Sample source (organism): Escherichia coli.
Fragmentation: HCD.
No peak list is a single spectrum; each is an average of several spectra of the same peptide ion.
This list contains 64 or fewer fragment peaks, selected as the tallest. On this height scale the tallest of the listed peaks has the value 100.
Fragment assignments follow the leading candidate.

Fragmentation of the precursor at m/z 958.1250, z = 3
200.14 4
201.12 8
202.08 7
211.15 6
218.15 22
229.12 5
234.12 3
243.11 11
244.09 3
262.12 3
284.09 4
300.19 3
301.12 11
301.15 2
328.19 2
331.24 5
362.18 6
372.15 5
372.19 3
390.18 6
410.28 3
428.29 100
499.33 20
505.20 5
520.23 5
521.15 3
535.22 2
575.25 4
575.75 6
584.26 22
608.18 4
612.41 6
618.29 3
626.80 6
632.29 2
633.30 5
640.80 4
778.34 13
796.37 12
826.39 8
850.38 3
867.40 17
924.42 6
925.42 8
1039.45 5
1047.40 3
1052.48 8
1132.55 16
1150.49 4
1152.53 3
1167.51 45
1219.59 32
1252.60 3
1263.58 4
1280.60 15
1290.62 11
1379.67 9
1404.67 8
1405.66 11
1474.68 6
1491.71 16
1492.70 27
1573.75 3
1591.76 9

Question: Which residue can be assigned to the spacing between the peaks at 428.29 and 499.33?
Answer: The interval measures 71.04 and matches alanine (A), residue mass 71.04.

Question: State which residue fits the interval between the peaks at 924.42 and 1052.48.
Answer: It works out to 128.06, which fits glutamine (Q) (residue mass 128.06).

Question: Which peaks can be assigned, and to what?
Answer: 218.15 y2 +AK, 331.24 y3 +L, 428.29 y4 +P, 499.33 y5 +A, 612.41 y6 +L, 243.11 b3 +GAN, 390.18 b4 +F, 505.20 b5 +D, 633.30 b6 +K, 796.37 b7 +Y, 867.40 b8 +A, 924.42 b9 +G, 1052.48 b10 +Q, 1167.51 b11 +D, 584.26 b11++, 1280.60 b12 +I, 640.80 b12++, 1379.67 b13 +V, 826.39 b16++ +SNA, 200.14 y2-H2O, 201.12 y2-NH3, 410.28 y4-H2O, 850.38 b8-NH3, 1150.49 b11-NH3, 575.25 b11-H2O++, 575.75 b11-NH3++, 632.29 b12-NH3++, 362.18 a4, 1252.60 a12, 202.08 int SN, 211.15 int PL, 229.12 int DI, 234.12 int NF-CO, 244.09 int QD, 262.12 int NF, 300.19 int IVS, 301.12 int GQD, 301.15 int VSN, 328.19 int DIV, 372.15 int AGQD, 372.19 int VSNA

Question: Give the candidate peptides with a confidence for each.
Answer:
- GANFDKYAGQDIVSNASCTTNCLAPLAK, 99%

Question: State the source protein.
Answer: Glyceraldehyde-3-phosphate dehydrogenase A (gapA, P0A9B2), residues 133 to 160.

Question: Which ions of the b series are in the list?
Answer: b3, b4, b5, b6, b7, b8, b9, b10, b11, b12, b13 and b16.

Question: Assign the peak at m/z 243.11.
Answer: What appears at m/z 243.11 is b3, namely the first 3 residues (GAN), charge 1+.